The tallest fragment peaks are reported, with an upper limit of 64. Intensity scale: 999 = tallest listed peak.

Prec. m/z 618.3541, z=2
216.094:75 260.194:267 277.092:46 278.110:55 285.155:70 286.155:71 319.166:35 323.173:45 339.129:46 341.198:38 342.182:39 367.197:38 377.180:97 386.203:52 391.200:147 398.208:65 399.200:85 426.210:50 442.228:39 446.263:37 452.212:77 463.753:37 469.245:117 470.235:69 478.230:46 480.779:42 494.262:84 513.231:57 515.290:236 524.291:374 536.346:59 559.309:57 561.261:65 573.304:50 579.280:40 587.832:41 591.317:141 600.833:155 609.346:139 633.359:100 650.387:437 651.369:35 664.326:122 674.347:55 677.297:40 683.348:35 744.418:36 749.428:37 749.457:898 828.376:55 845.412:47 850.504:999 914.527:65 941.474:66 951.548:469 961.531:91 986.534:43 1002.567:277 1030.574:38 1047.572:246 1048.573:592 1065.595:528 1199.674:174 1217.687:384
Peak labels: y2 +LK = 260.194, y4 +YI = 536.346, y5 +N = 650.387, y6 +V = 749.457, y7 +T = 850.504, y8 +T = 951.548, y9 +N = 1065.595, b3 +GLN = 285.155, b4 +T = 386.203, y5-NH3 = 633.359, y9-H2O = 1047.572, y9-NH3 = 1048.573, y9-H2O++ = 524.291, b5-H2O = 469.245, b8-H2O = 845.412, prec-H2O++ = 609.346, int(VNY) = 377.180, int(NYI) = 391.200, int(TVNY) = 478.230
Peptide: GLNTTVNYILK (99%)
Chemical formula: C56H94N14O17 | Theoretical neutral mass: 1234.6921 Da | Precursor error: +1.2 ppm | Matched intensity: 62% | Bonds covered: 7 of 10 | Protein: Transporter (SAMN05444388_102590, A0A1M5JLB0) | Species: Flavobacterium johnsoniae | Neutral mass: 1234.694 Da | Termini: one end was not made by the enzyme | Stretches of unproven order: G1-L2, Y8-I9, L10-K11

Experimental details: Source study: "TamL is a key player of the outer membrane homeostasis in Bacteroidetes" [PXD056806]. organism=Flavobacterium johnsoniae. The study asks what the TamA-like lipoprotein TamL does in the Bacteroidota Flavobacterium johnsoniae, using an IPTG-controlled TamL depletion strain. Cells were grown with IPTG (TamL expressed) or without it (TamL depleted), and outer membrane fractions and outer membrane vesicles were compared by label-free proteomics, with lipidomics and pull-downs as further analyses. Sample conditions: medium: CYE medium. enzyme=trypsin. The mass spectrometer used for acquisition was timsTOF Pro.